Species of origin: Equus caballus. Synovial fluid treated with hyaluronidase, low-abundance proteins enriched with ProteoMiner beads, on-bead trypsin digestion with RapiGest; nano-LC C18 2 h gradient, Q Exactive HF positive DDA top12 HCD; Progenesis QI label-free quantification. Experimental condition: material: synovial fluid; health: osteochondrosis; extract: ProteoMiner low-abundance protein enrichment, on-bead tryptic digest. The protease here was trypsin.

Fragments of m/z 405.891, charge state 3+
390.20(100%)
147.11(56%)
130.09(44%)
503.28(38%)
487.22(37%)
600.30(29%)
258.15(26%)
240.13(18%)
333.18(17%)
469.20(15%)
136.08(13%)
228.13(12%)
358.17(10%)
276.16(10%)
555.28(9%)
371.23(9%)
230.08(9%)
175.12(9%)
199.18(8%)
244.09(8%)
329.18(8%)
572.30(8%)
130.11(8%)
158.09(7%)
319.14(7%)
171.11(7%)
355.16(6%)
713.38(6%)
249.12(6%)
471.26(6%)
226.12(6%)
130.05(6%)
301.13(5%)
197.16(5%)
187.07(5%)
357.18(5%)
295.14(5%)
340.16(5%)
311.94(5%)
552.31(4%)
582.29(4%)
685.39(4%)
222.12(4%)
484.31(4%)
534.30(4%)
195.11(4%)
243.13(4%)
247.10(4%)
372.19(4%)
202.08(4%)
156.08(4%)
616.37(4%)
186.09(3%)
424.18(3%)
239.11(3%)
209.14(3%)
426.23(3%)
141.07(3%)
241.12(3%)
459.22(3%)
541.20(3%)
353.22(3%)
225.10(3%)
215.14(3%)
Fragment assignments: 147.11: y1, 276.16: y2, 333.18: y3, 390.20: y4, 503.28: y5, 616.37: y6, 230.08: b2, 358.17: b3, 487.22: b4, 600.30: b5, 713.38: b6, 130.09: y1-NH3, 258.15: y2-H2O, 372.19: y4-H2O, 340.16: b3-H2O, 469.20: b4-H2O, 582.29: b5-H2O, 202.08: a2, 459.22: a4, 572.30: a5, 685.39: a6, 171.11: IG internal, 187.07: GE internal, 215.14: EL-CO internal, 228.13: IGG internal, 243.13: EL internal, 244.09: GGE internal, 353.22: KEL-H2O internal, 357.18: IGGE internal, 371.23: KEL internal, 484.31: KELL internal
Interpretation: (cam)-GDKELLIGGEK (fair, 75%)
Measured neutral mass: 1214.651 Da